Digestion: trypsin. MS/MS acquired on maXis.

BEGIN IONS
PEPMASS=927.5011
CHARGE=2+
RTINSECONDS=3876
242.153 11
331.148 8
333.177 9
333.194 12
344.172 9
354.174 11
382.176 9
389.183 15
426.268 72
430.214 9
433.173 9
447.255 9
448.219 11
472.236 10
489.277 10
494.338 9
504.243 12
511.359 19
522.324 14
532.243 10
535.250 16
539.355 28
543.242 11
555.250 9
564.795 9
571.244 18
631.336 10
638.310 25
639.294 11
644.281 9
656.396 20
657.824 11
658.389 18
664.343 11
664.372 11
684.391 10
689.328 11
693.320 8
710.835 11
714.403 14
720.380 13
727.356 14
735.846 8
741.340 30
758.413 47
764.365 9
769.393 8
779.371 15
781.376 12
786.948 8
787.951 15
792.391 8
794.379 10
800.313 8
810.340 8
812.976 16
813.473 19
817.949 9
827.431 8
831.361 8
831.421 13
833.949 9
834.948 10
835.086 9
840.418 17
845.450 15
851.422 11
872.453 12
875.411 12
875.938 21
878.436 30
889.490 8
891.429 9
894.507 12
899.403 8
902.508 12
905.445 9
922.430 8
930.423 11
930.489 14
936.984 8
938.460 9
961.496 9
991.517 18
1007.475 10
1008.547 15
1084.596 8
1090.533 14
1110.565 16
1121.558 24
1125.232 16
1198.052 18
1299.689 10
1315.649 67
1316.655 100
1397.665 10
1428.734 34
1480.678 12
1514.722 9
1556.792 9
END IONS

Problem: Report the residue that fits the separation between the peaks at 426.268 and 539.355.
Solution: gap=113.087; residue=leucine or isoleucine (L/I); residue mass=113.084

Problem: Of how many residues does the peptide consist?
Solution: It has 16 residues.

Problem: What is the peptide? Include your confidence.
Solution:
- IAIQLPQEEALLSDWK, very strong, 99%

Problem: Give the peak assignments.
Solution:
y2	333.19
y3	448.22
y4	535.25
y8	961.50
y9	1090.53
y11	1315.65
y12	1428.73
y13	1556.79
b4	426.27
b5	539.36
b5-NH3	522.32
a5	511.36
y11 iso1	1316.66